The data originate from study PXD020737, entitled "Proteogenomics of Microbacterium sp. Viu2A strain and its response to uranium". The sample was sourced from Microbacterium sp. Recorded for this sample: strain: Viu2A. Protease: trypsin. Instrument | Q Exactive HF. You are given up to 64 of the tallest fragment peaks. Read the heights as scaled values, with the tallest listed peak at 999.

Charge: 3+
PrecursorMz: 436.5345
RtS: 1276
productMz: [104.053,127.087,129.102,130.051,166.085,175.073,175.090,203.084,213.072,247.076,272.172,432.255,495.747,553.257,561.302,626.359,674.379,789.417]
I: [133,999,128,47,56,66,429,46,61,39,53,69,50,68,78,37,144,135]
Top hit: AMDSNDLEREK
Reliability: 99%
Molecular formula: C51H86N16O22S | Theoretical neutral mass: 1306.5823 Da | Share of listed intensity explained: 50% | Cleavages seen: 6 of 10 | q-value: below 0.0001 | Observed mass: 1306.582 Da | Stretches of unproven order: A1-M2, S4-N5, R9-K11
Assignments: 104.053 Imm-M, 129.102 y1-H2O, 175.090 a2, 203.084 b2, 247.076 int MD, 432.255 y3, 495.747 y8²⁺, 553.257 y9²⁺, 561.302 y4, 674.379 y5, 789.417 y6